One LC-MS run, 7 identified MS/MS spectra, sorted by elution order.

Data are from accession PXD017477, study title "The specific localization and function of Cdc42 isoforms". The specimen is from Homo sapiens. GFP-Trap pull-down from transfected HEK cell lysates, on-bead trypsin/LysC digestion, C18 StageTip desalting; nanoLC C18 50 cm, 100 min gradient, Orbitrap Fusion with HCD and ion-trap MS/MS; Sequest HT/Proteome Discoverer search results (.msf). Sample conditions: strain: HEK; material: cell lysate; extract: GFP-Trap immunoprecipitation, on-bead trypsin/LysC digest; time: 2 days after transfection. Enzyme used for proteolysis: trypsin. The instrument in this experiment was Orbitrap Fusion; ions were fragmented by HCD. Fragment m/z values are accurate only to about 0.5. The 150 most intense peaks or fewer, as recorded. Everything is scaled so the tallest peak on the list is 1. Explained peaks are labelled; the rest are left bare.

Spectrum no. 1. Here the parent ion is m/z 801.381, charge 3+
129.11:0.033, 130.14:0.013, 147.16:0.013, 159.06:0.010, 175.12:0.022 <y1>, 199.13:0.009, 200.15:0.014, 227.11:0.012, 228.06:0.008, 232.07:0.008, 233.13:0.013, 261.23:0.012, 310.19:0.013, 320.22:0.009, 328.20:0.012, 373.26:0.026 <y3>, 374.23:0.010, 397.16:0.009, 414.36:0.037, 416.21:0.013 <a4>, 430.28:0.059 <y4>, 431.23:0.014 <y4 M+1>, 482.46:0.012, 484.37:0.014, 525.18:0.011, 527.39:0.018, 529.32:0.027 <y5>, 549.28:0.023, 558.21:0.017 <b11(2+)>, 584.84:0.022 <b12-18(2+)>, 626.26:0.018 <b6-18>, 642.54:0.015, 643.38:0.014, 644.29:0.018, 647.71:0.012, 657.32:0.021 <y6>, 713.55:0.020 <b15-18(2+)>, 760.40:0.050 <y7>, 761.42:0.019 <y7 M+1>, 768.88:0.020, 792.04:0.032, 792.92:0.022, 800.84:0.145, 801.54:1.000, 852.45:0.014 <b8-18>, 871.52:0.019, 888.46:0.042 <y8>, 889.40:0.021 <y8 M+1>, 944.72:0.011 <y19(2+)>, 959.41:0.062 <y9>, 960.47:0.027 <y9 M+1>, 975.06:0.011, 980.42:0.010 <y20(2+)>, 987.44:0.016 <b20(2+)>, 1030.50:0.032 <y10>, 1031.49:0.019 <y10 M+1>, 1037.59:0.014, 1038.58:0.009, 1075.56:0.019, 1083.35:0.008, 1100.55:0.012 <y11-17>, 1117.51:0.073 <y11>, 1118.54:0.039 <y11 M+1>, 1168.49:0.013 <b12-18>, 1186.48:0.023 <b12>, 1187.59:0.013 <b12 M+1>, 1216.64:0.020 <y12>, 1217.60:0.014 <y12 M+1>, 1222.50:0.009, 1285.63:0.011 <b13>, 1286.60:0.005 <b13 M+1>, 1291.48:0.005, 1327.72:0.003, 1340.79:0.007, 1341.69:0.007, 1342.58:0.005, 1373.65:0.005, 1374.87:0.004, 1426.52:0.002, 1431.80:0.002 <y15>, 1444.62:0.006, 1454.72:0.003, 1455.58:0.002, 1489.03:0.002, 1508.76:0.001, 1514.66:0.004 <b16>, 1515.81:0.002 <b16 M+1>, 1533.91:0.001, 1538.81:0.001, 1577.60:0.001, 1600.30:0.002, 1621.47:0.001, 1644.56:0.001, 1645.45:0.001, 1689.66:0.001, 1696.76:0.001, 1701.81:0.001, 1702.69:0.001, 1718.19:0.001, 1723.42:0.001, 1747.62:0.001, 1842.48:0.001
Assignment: EEKGAEPETGSAVSAAQCQVGPTR - 0.90
Source protein: Translation initiation factor eIF2B subunit delta (EIF2B4, Q9UI10)

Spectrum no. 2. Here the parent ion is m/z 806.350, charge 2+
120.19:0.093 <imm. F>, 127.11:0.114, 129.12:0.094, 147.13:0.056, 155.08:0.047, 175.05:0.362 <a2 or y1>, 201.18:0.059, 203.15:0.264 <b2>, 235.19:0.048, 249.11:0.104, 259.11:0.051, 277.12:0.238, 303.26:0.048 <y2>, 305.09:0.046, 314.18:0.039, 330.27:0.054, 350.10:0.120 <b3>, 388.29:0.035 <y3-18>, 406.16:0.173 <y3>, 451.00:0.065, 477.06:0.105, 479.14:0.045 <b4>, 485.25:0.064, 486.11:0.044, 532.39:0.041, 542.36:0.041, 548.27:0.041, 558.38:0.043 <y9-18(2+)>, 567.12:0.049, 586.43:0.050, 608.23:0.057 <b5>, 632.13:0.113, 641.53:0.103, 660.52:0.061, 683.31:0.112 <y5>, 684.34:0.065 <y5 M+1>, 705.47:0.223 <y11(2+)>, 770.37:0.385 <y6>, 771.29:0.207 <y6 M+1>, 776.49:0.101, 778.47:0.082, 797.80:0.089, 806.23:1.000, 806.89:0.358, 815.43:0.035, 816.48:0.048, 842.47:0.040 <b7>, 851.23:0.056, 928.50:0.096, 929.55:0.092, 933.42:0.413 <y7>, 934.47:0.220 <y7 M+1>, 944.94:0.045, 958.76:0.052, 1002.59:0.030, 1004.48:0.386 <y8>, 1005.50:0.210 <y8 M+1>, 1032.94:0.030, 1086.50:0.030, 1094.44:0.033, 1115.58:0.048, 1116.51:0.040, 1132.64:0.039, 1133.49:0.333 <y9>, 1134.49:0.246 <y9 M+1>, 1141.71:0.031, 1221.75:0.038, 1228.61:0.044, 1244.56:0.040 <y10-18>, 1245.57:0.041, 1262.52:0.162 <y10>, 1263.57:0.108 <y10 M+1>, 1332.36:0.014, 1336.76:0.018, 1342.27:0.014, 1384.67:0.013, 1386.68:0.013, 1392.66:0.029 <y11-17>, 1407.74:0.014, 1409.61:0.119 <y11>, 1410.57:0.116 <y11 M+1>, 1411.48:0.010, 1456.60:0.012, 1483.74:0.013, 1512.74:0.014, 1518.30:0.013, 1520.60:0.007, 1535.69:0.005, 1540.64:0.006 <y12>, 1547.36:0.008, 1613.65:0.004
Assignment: AMFEEAYSNYCKR - 0.90
Source protein: Atypical kinase COQ8A, mitochondrial (COQ8A, Q8NI60)

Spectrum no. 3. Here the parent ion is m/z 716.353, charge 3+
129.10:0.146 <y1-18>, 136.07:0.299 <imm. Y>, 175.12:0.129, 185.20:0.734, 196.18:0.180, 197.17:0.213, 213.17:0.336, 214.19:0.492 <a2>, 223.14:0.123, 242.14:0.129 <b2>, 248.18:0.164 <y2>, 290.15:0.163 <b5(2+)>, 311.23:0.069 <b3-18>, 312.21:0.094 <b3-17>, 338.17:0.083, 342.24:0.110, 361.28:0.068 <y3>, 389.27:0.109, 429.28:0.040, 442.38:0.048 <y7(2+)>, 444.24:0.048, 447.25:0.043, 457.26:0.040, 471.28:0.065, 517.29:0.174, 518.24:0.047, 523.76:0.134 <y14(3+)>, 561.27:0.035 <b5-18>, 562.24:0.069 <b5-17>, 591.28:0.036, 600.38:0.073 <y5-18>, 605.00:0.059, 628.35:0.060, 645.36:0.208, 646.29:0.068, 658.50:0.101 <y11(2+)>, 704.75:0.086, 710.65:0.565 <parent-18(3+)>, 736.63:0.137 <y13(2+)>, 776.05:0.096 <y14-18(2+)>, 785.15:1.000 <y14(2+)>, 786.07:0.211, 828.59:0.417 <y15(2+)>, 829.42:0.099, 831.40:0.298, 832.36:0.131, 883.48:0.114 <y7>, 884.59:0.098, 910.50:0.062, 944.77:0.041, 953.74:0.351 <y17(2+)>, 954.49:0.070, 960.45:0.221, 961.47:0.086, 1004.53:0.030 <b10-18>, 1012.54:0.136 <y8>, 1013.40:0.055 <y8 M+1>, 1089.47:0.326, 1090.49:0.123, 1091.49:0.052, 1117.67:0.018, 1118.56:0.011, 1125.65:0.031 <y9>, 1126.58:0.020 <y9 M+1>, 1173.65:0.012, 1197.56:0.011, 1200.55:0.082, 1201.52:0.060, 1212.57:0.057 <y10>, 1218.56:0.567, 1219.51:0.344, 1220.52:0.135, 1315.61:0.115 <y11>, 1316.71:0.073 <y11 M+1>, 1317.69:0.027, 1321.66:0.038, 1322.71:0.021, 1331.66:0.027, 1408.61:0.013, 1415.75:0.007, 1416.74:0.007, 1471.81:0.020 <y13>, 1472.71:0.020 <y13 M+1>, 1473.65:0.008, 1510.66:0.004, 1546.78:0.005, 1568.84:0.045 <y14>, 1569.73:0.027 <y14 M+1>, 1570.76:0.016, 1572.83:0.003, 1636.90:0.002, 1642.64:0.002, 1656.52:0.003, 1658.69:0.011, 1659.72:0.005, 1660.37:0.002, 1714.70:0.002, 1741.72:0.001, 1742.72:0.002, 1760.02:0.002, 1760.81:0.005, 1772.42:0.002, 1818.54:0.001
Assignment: QISYSPGVCSIEHQQEITK - 0.90
Source protein: Serine/threonine-protein kinase MRCK alpha (CDC42BPA, Q5VT25)

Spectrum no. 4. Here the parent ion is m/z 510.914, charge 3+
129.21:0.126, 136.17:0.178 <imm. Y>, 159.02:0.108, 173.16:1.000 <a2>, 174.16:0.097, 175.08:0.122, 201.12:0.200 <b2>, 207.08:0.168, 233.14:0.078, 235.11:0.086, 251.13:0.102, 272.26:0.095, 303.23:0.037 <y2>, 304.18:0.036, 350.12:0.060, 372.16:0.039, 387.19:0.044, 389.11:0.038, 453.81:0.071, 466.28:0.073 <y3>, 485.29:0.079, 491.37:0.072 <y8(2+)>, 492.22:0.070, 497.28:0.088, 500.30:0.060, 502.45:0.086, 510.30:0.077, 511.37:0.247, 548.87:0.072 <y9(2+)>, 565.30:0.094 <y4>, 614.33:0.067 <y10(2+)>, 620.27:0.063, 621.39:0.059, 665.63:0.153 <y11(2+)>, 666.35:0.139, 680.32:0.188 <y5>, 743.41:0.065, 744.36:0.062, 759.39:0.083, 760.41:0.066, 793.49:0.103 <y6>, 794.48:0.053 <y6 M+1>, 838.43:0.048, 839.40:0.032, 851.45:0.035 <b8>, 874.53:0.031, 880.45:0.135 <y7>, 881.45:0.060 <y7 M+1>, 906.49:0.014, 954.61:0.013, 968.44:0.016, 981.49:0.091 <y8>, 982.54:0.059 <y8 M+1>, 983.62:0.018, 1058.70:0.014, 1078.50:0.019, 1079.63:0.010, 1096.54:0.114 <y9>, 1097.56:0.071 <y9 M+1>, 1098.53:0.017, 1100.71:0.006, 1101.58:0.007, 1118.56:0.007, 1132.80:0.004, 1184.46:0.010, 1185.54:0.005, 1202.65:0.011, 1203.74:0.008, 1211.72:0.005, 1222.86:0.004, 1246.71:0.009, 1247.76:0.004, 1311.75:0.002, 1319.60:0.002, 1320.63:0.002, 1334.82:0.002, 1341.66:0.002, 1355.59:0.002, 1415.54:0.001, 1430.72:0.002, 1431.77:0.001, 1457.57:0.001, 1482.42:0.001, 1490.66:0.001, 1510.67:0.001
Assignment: SLCMDTSLDVYRK - 0.90
Source protein: Dehydrogenase/reductase SDR family member 7 (DHRS7, Q9Y394)

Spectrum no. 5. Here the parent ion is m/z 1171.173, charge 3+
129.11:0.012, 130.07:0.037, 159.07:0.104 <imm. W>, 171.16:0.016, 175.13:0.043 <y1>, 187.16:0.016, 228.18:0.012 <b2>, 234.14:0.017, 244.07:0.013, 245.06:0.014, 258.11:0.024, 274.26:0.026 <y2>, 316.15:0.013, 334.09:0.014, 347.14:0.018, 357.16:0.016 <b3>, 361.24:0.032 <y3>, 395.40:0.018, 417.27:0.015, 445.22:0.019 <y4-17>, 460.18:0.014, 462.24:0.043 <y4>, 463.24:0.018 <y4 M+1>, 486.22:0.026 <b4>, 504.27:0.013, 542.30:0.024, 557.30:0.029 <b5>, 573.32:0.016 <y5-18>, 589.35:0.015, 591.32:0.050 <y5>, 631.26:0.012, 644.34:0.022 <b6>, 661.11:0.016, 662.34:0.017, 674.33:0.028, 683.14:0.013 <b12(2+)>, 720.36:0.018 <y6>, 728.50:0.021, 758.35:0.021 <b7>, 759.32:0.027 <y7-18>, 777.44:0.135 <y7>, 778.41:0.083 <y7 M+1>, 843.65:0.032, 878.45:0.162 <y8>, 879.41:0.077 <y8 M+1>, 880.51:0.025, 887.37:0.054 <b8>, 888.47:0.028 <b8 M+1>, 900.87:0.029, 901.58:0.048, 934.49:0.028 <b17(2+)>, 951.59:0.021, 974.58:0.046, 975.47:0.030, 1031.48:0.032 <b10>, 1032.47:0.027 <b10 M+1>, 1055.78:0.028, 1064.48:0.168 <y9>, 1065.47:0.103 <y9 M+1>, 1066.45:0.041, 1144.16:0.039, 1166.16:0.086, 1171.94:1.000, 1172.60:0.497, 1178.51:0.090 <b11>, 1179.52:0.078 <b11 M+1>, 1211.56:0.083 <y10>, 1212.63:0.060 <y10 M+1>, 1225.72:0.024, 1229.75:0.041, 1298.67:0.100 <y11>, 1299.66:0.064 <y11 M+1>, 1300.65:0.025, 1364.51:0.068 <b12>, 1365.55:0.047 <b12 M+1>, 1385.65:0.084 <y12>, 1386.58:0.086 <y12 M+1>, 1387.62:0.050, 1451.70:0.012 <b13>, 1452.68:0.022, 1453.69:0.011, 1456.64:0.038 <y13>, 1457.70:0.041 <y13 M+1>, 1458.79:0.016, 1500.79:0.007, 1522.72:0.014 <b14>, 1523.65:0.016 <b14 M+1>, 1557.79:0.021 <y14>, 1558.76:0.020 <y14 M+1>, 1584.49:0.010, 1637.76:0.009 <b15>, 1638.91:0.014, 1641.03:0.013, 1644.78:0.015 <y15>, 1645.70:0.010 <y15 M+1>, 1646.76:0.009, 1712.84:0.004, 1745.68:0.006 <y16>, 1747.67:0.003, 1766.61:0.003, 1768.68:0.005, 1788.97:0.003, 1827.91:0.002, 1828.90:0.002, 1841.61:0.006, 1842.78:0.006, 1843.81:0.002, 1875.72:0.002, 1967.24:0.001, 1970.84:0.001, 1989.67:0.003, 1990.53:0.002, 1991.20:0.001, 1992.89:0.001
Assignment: AREEASNESGFWSADETSTASSFWTGEETSVR - 0.99
Intensity explained: 48%
Bond coverage: 29 of 31
Source protein: G-protein coupled receptor-associated sorting protein 2 (GPRASP2, Q96D09)

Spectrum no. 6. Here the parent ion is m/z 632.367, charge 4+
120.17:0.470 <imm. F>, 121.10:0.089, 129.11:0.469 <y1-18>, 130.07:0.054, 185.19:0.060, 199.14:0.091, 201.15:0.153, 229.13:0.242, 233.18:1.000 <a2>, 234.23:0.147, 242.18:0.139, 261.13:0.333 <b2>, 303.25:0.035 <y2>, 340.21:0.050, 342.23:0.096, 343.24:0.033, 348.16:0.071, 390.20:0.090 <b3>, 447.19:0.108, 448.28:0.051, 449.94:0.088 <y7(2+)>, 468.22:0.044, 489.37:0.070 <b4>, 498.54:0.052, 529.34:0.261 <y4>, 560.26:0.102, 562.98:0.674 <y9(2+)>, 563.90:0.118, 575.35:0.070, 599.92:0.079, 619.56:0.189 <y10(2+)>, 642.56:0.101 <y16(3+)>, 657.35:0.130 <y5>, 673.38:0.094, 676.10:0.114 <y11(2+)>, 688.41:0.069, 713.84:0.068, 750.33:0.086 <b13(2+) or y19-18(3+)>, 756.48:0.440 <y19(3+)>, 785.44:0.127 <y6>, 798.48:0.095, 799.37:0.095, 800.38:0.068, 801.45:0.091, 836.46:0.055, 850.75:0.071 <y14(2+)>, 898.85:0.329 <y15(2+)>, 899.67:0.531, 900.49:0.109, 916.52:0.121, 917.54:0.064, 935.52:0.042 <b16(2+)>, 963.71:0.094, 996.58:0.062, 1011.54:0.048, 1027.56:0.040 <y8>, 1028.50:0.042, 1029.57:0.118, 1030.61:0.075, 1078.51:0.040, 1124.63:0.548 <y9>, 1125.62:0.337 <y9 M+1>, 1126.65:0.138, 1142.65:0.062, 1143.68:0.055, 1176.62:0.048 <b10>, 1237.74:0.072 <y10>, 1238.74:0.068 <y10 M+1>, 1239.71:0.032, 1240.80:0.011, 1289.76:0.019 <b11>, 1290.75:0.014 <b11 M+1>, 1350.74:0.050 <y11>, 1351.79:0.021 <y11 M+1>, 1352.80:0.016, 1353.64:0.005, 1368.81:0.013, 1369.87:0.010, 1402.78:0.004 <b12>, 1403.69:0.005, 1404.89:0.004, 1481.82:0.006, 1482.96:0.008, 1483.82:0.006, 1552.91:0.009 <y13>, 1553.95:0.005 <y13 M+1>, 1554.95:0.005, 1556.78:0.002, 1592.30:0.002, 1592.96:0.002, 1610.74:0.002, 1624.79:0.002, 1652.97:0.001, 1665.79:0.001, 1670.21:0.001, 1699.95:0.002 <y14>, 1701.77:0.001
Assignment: FLEVIKPFCVILPEIQKPERK - 0.90
Source protein: Protein transport protein Sec61 subunit alpha isoform 1 (SEC61A1, P61619)

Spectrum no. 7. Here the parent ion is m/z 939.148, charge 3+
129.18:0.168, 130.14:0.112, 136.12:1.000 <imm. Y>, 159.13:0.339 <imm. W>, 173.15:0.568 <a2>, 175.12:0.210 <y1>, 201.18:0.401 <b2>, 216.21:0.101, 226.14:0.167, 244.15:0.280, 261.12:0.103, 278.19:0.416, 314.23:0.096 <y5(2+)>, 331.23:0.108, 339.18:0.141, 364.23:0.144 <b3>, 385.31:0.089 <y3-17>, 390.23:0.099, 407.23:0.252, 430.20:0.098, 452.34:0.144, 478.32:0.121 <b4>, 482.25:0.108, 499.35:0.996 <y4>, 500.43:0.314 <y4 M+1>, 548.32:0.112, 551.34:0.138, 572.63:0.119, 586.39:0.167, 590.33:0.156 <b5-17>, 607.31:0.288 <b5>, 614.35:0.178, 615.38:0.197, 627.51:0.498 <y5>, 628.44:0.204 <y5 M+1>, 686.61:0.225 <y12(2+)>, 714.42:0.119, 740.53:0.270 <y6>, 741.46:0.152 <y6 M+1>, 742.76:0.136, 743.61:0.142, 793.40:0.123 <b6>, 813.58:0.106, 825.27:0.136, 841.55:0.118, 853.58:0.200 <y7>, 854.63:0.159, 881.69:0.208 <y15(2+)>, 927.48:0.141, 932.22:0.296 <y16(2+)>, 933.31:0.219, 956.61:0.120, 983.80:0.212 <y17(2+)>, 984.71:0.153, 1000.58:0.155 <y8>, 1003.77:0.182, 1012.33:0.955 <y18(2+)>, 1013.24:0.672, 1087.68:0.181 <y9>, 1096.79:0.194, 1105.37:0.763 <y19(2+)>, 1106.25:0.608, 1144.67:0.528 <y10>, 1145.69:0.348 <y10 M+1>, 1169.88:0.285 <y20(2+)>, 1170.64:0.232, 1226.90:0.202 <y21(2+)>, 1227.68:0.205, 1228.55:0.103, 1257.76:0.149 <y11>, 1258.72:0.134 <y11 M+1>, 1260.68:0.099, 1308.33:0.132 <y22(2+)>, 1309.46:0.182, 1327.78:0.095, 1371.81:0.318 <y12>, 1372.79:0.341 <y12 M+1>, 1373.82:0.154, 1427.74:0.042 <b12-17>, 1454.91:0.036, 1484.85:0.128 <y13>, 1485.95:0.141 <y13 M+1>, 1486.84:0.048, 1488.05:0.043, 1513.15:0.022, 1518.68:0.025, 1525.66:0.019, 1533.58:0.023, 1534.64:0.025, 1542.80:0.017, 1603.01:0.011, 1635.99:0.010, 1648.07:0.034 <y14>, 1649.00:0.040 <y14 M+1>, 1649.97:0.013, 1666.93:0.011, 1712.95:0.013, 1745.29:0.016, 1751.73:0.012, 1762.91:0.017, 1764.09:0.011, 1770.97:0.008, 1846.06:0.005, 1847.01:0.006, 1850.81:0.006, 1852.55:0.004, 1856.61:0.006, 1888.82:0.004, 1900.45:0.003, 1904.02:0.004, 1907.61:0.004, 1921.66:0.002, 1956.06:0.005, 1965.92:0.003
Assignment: SLYNEWGCTNYINLGSFLIKPVQR - 0.90
Source protein: Dynamin-binding protein (DNMBP, Q6XZF7)